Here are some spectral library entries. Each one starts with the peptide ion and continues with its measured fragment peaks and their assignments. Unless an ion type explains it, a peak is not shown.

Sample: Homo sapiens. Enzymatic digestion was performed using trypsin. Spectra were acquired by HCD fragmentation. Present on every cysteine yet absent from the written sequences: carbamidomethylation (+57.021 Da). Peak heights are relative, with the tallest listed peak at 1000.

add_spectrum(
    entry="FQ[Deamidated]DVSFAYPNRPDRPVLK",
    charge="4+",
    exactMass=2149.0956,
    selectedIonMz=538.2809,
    mz=[120.081,136.075,187.107,207.112,215.102,235.107,245.076,249.123,277.117,284.123,302.134,306.145,392.144,456.320,587.840,596.350,612.417,677.881,704.397,704.888,713.399,786.936,821.443,821.942,830.450],
    intensity=[1000,197,534,255,123,96,66,344,145,46,52,56,156,43,80,532,120,354,38,49,634,291,64,81,798],
    assignment=["F immonium","Y immonium","int(VS)","int(SF-CO)","int(DV)","int(SF)","int(Q[Deamidated]D)","a2","b2","int(DVS-H2O)","int(DVS)","int(SFA)","b3","y4","y10-NH3^2","y10^2","y5","y11^2","y12-H2O^2","y12-NH3^2","y12^2","y13^2","y14-H2O^2","y14-NH3^2","y14^2"]
)
Estimated confidence: 99%

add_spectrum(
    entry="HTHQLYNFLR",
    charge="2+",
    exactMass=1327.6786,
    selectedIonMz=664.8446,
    mz=[101.071,110.072,120.081,136.076,158.092,175.119,211.119,214.155,221.104,239.113,242.149,266.125,278.113,367.174,712.379,825.460,953.522],
    intensity=[83,1000,124,309,53,223,60,32,88,204,84,60,55,30,39,48,37],
    assignment=["Q immonium","H immonium","F immonium","Y immonium","y1-NH3","y1","a2","int(QL-CO)","b2-H2O","b2","int(QL)","int(HQ)","int(YN)","int(THQ)","y5","y6","y7"]
)
Estimated confidence: 99%

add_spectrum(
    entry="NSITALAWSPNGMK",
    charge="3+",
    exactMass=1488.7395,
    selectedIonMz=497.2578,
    mz=[147.114,159.093,173.094,174.089,202.084,268.167,269.127,273.641,286.179,297.159,315.168,335.177,356.160,398.206,400.169,432.193,449.221,469.242,487.256,529.250,546.275,579.291,582.331,615.298,633.307,801.378,819.388,890.429],
    intensity=[120,891,92,141,135,86,168,124,97,108,109,206,124,90,96,75,149,188,93,120,1000,118,90,101,827,86,407,197],
    assignment=["y1","W immonium","int(TA)","a2","b2","int(ITA-H2O)","int(PNG)","y5^2","int(ITA)","b3-H2O","b3","y3","int(SPNG)","b4-H2O","int(PNGM)","y4-NH3","y4","b5-H2O","b5","y5-NH3","y5","y11-H2O^2","b6-H2O","y6-H2O","y6","y7-H2O","y7","y8"]
)
Estimated confidence: 99%

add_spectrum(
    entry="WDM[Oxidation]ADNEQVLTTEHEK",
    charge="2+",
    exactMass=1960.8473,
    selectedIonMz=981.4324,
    mz=[159.093,263.071,267.109,276.156,302.113,334.110,385.152,413.217,449.147,542.259,635.213,643.304,732.236,744.354,830.881,857.439,861.276,949.435,956.515,972.924,1067.540,1084.574,1088.398,1213.612,1310.643,1327.645,1442.677,1513.715],
    intensity=[341,63,110,67,196,70,61,513,346,259,105,469,188,1000,101,866,98,473,488,262,269,421,76,290,67,276,300,107],
    assignment=["W immonium","int(DM[Oxidation])","int(EH)","y2","b2","int(DM[Oxidation]A)","b3-CH4SO","y3","b3","y4","b5","y5","b6-NH3","y6","y14^2","y7","b7-NH3","precursor-CH4SO^2","y8","precursor-NH3^2","y9-NH3","y9","b9-NH3","y10","y11-NH3","y11","y12","y13"]
)
Estimated confidence: 99%

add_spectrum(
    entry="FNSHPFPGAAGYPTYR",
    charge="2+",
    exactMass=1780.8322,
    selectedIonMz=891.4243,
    mz=[110.072,120.081,136.076,175.119,197.104,225.099,235.120,262.118,458.215,468.200,486.211,526.763,536.285,648.819,702.338,708.348,717.348,730.330,760.864,827.402,955.453,1052.518,1199.587,1296.640],
    intensity=[329,98,89,123,88,77,73,47,333,138,330,84,113,43,73,72,46,121,47,42,48,410,110,1000],
    assignment=["H immonium","F immonium","Y immonium","y1","int(SH-CO)","int(SH)","int(HP)","b2","a4","b4-H2O","b4","y10^2","y4","y12^2","a6","y13-H2O^2","y13^2","b6","y14^2","y7","b9","y10","y11","y12"]
)
Estimated confidence: 99%